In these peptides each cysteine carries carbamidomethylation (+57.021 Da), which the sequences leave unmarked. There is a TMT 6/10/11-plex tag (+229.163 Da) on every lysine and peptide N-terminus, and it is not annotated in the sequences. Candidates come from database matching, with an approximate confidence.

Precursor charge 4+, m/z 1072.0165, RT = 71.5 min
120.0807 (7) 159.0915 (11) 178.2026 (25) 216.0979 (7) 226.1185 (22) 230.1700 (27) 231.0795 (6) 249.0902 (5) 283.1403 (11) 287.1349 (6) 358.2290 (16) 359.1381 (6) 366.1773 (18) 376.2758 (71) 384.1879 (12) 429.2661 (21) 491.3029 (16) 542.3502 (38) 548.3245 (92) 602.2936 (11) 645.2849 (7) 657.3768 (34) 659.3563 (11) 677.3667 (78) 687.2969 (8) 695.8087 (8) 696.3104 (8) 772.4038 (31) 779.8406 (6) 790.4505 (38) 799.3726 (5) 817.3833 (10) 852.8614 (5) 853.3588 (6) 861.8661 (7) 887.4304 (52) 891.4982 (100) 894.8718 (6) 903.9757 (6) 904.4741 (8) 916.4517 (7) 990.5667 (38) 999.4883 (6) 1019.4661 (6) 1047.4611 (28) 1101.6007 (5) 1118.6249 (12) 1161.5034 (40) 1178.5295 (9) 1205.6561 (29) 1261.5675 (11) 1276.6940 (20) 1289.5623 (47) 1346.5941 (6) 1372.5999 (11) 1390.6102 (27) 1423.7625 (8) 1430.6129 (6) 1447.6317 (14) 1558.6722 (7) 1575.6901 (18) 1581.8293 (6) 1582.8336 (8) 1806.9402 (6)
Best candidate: QAIDDDCNQTGQM[Oxidation]TAGLLDWPQGTFASQVTLEGDK, firm, 99%
Modifications: oxidation on M13
Formula: C176[13C]8H288N46[15N]2O65S2
Calculated mass: 4284.0357 Da
Precursor error: +0.3 ppm
Matched intensity: 88%
Bond coverage: 25 of 34
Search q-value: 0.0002
Neutral mass: 4284.037 Da
Residues the ladder does not order: M13-W20, P21-Q22, G23-T24
Labelled peaks:
mz,ion
120.08,imm F
159.09,imm W
216.10,internal SQ
226.12,internal PQ
230.17,cleaved tag
231.08,internal M[Oxidation]T-H2O
249.09,internal M[Oxidation]T
283.14,internal PQG
287.13,internal QTG
358.23,b_1
376.28,y_1
384.19,internal PQGT
429.27,b_2
491.30,y_2
542.35,b_3
548.32,y_3
602.29,internal PQGTFA
657.38,b_4
659.36,y_4-H2O
677.37,y_4
772.40,b_5
790.45,y_5
887.43,b_6
891.50,y_6
903.98,y_15^2
904.47,y_15^2+i
990.57,y_7
1019.47,a_7
1047.46,b_7
1101.60,y_8-NH3
1118.62,y_8
1161.50,b_8
1205.66,y_9
1261.57,a_9
1276.69,y_10
1289.56,b_9
1372.60,b_10-H2O
1390.61,b_10
1423.76,y_11
1430.61,b_11-NH3
1447.63,b_11
1558.67,b_12-NH3
1575.69,b_12
1581.83,y_13
1582.83,y_13+i
1806.94,y_15

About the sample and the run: The sample is from Mus musculus. Protease: trypsin. Instrument and fragmentation method: Orbitrap Fusion Lumos, HCD.